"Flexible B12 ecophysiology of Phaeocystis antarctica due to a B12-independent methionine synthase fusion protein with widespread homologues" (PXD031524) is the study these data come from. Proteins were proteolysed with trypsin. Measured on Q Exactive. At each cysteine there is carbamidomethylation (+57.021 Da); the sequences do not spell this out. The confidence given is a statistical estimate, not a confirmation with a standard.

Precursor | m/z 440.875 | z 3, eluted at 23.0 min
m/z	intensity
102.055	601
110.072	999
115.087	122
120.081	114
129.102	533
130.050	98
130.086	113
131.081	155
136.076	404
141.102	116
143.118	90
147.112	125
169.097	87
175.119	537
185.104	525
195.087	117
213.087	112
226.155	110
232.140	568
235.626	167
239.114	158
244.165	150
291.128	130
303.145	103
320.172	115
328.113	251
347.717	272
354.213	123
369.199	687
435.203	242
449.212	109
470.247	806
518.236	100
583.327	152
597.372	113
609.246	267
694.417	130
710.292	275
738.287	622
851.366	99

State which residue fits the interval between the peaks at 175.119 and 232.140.
The distance between the peaks is 57.021, which fits the residue mass of glycine (G), 57.021.

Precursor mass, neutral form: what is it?
1319.603 Da, the result of (m/z minus 1.00728) times 3.

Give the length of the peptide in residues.
Its length is 10 residues.

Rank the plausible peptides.
- YRECELTHGR (confidence 99%)

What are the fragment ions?
E immonium = 102.055, H immonium = 110.072, Y immonium = 136.076, y1 = 175.119, y3 2+ = 185.104, internal-HG = 195.087, y2 = 232.140, y4 2+ = 235.626, internal-TH = 239.114, b2-NH3 = 303.145, b2 = 320.172, y3 = 369.199, prec-NH3 3+ = 435.203, b3 = 449.212, y4 = 470.247, y5 = 583.327, b4 = 609.246, a5 = 710.292, b5 = 738.287, b6 = 851.366

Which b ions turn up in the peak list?
b2, b3, b4, b5 and b6.

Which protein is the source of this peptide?
Chlorophyll a-b binding protein, chloroplastic (PANT1444_LOCUS19709, A0A7S0I2F6), residues 135 to 144; it is shared, with other genes numbering 3.